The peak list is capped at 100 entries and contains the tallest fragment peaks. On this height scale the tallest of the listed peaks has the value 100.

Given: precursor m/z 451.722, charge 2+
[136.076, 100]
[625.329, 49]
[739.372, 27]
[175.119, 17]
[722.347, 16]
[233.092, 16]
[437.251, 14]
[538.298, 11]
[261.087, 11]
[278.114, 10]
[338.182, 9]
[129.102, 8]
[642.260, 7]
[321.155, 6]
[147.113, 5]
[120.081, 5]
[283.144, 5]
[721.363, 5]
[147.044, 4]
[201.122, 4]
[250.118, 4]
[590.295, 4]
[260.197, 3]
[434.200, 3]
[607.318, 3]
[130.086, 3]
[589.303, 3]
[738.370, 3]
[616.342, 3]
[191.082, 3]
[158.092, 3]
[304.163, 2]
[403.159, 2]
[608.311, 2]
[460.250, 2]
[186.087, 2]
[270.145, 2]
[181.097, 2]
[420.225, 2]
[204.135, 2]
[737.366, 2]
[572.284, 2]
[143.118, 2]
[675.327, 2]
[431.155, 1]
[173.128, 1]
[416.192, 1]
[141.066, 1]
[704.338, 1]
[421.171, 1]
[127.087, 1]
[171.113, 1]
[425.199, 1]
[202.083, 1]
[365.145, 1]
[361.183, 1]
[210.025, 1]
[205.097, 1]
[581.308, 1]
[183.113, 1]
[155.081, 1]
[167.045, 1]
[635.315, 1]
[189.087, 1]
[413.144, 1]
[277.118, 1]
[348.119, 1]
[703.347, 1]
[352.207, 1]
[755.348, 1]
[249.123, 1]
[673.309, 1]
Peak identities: 136.076 [Y immonium] | 158.092 [y1-NH3] | 173.128 [TV-CO internal] | 175.119 [y1] | 183.113 [TV-H2O internal] | 189.087 [ST internal] | 201.122 [TV internal] | 202.083 [NS internal] | 250.118 [a2] | 261.087 [b2-NH3] | 278.114 [b2] | 304.163 [y5-H2O++] | 321.155 [y2-NH3] | 338.182 [y2] | 348.119 [b3-NH3] | 361.183 [y6-H2O++] | 365.145 [b3] | 420.225 [y3-NH3] | 437.251 [y3] | 538.298 [y4] | 607.318 [y5-H2O] | 625.329 [y5] | 721.363 [y6-H2O] | 722.347 [y6-NH3] | 739.372 [y6]
ID: YNSTVYR
Confidence: confident
Monoisotopic mass: 901.4294 Da
Cleavages seen: 6 of 6
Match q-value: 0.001
Precursor neutral mass: 901.429 Da
Residues whose order the peaks leave open: none

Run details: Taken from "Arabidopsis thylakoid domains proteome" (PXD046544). The sample is from Arabidopsis thaliana. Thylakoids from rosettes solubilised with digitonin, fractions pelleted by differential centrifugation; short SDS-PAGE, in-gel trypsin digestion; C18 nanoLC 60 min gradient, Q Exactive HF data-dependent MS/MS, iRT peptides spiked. Sample details: strain: Col-0; genotype: wild type; material: thylakoid grana fraction. Peptides were generated by digestion with trypsin. Acquired with HCD fragmentation.